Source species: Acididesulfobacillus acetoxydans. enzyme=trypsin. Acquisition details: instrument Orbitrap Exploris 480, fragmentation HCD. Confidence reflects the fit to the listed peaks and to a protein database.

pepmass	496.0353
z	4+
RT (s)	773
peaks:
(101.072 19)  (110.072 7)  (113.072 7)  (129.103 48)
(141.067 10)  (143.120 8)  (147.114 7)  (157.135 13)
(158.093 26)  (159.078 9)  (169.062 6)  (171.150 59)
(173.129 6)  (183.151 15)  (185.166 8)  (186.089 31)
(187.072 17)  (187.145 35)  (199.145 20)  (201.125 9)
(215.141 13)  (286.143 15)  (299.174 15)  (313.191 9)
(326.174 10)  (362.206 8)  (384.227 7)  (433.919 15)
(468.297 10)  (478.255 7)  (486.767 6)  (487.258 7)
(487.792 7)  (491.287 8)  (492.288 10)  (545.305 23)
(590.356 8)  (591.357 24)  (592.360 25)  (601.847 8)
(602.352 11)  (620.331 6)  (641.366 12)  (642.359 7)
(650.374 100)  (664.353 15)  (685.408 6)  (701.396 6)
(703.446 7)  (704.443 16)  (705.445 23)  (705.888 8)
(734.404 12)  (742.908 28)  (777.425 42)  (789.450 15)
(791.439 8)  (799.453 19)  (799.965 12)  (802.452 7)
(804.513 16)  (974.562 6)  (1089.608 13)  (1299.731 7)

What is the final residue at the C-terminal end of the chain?
That is lysine (K).

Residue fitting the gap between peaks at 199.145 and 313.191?
For a gap of 114.046, the match is asparagine (N), with residue mass 114.043.

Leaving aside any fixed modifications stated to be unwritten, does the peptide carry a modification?
No, there is none to report.

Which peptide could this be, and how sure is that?
  VVNALGQPIDGKGEIKTNK: secure

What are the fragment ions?
147.114 → y(1)
362.206 → y(3)
789.450 → y(7)
974.562 → y(9)
487.792 → y(9)^2+
1089.608 → y(10)
545.305 → y(10)^2+
601.847 → y(11)^2+
1299.731 → y(12)
650.374 → y(12)^2+
433.919 → y(12)^3+
742.908 → y(14)^2+
799.453 → y(15)^2+
199.145 → b(2)
313.191 → b(3)
384.227 → b(4)
129.103 → y(1)-H2O
641.366 → y(12)-H2O^2+
705.888 → y(13)-NH3^2+
734.404 → y(14)-NH3^2+
171.150 → a(2)
286.143 → int. IDG
299.174 → int. NAL
326.174 → int. PID
101.072 → imm(Q)
602.352 → y(11)^2+ isotope

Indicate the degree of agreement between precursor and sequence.
The expected m/z is 496.0324, making the error +5.9 ppm.

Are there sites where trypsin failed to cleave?
The count is 2, after K12 and K16.